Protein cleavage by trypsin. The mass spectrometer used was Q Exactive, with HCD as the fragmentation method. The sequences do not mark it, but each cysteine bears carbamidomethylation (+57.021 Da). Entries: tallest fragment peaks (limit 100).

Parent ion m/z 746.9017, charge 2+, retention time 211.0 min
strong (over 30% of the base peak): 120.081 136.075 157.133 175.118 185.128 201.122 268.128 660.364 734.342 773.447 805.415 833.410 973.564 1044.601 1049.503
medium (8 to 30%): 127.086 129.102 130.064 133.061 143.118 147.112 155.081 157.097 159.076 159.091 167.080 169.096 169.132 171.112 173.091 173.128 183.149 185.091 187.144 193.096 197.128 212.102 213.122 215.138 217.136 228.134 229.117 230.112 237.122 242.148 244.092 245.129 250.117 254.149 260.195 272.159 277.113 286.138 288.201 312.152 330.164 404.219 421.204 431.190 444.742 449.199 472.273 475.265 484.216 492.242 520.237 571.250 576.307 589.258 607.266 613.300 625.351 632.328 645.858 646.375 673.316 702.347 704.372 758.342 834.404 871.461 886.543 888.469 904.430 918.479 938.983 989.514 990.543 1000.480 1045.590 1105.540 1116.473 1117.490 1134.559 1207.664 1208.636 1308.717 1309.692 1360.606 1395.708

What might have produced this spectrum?
1. PSTYASIIGTIVDR, very high

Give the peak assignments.
y1 175.12 | y6 660.36 | y7 773.45 | y9 973.56 | y10 1044.60 | y11 1207.66 | y12 1308.72 | b2 185.09 | b3 286.14 | b4 449.20 | b5 520.24 | b6 607.27 | y12-H2O++ 645.86 | b2-H2O 167.08 | b3-H2O 268.13 | b4-H2O 431.19 | b6-H2O 589.26 | b7-H2O 702.35 | a2 157.10 | a4 421.20 | a5 492.24 | internal ASI-H2O 254.15 | internal ASI 272.16 | Y immonium 136.08

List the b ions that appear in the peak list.
b2, b3, b4, b5 and b6.